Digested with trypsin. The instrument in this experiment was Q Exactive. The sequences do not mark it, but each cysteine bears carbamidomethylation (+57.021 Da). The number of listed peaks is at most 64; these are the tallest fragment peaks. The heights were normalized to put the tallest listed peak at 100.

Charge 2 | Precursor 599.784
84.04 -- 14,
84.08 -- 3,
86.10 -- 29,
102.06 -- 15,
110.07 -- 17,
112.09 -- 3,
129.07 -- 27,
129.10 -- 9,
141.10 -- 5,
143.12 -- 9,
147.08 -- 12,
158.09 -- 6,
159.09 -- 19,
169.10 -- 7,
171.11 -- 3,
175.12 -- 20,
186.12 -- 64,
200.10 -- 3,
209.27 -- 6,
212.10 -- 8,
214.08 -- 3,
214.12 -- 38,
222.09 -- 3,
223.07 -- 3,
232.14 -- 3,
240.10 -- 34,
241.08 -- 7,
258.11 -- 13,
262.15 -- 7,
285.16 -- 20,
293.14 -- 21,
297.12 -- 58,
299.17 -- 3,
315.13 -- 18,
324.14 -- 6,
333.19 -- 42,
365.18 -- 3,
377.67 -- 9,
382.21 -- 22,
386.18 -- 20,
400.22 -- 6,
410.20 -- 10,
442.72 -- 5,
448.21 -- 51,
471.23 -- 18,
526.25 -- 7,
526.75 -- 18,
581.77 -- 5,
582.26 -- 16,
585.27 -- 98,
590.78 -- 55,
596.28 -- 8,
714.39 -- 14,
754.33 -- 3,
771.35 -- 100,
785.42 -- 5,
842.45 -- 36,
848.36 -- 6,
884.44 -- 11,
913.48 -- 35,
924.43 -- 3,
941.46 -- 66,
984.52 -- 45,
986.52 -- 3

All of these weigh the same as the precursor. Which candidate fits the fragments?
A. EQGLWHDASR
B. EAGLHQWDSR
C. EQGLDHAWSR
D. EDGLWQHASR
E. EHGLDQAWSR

A
Counting the matched b and y ions gives 14 for A, 5 for B, 10 for C, 3 for D and 2 for E.

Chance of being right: 0.99
Ion assignments: 175.12 = y_1, 262.15 = y_2, 333.19 = y_3, 448.21 = y_4, 585.27 = y_5, 293.14 = y_5(2+), 771.35 = y_6, 386.18 = y_6(2+), 884.44 = y_7, 442.72 = y_7(2+), 941.46 = y_8, 471.23 = y_8(2+), 258.11 = b_2, 315.13 = b_3, 158.09 = y_1-17, 754.33 = y_6-17, 377.67 = y_6-17(2+), 924.43 = y_8-17, 526.25 = y_9-18(2+), 526.75 = y_9-17(2+), 240.10 = b_2-18, 241.08 = b_2-17, 297.12 = b_3-18, 410.20 = b_4-18, 596.28 = b_5-18, 848.36 = b_7-18, 102.06 = a_1, 590.78 = parent-18(2+), 143.12 = int. GL-28, 171.11 = int. GL, 299.17 = int. QGL, 324.14 = int. WH, 84.04 = imm E-18, 86.10 = imm L/I, 110.07 = imm H, 112.09 = imm R-17, 159.09 = imm W